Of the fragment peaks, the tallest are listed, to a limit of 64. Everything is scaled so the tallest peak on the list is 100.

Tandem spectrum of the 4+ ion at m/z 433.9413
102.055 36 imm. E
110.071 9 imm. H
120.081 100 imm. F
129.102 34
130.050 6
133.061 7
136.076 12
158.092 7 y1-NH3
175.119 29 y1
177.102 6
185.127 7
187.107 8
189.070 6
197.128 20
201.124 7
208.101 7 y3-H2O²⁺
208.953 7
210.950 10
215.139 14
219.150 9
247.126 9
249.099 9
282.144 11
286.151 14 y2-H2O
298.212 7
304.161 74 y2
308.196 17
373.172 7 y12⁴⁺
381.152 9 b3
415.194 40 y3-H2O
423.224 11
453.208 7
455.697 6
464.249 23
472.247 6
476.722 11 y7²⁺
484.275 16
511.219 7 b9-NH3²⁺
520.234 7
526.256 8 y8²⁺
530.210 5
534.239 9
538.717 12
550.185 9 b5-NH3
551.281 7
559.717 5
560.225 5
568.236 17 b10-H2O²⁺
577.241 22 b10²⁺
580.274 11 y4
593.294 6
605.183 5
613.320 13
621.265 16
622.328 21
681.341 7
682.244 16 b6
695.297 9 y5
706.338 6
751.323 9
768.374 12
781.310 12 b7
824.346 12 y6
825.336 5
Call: DQHADDVKEDFEER (very high)
Chemical formula: C71H105N21O30; Calculated mass: 1731.7336 Da; Mass error: +1.4 ppm; Organism: Homo sapiens; Neutral mass: 1731.736 Da; Order not shown by the fragments: D1-Q2, A4-D6, F11-E12

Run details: The sample was prepared from Homo sapiens. Recorded for this sample: material: prostate tissue, FFPE radical prostatectomy; extract: whole cell protein extract, FASP digest; method: super-SILAC spike-in, SAX fractionation, Q Exactive. Digestion protease: trypsin. Ion dissociation was performed by HCD.